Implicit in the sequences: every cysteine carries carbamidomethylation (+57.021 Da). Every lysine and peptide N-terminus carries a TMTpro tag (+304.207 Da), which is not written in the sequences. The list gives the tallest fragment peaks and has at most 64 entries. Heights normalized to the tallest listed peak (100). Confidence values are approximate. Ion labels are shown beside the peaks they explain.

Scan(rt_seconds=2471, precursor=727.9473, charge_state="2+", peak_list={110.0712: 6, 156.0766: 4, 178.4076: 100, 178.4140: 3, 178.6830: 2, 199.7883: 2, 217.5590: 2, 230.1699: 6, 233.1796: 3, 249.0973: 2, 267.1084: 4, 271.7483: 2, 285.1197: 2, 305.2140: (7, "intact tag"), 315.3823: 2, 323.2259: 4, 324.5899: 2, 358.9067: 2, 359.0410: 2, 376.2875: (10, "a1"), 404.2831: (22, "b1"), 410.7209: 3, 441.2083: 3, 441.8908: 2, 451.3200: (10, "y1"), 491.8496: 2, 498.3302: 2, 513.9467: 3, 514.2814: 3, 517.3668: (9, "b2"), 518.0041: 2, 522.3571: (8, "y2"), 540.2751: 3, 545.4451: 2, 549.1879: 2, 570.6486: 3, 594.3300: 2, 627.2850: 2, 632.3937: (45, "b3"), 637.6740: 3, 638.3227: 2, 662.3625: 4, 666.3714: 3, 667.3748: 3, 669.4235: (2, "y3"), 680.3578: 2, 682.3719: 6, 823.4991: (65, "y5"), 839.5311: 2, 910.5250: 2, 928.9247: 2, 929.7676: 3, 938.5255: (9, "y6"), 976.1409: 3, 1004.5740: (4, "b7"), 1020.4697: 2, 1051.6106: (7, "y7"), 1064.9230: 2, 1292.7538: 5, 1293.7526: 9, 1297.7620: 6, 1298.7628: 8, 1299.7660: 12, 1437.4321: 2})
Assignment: VIDPGFAK
Probability correct: 99%
Runners-up: none in contention
Precursor mass error: +0.7 ppm; Intensity explained: 43%; Bond coverage: 6 of 7; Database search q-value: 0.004; Protein match: ATP-dependent RNA helicase DHX15 (DHX15, O43143); Residues: 436-443; Organism: Homo sapiens; Precursor neutral mass: 1453.880 Da; Peptide ends: one end was not made by the enzyme

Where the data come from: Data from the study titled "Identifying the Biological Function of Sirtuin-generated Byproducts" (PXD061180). Source species: Homo sapiens. Conditions of this sample: strain: HCT116; material: cell lysate; extract: soluble fraction after 48-58 °C heat gradient; multiplexed treatments: water control, O-acetyl-ADP-ribose, ADP-ribose, nicotinamide, NAD, AMP (1 mM each). Digested with trypsin. Instrument: Orbitrap Fusion Lumos; fragmentation: HCD.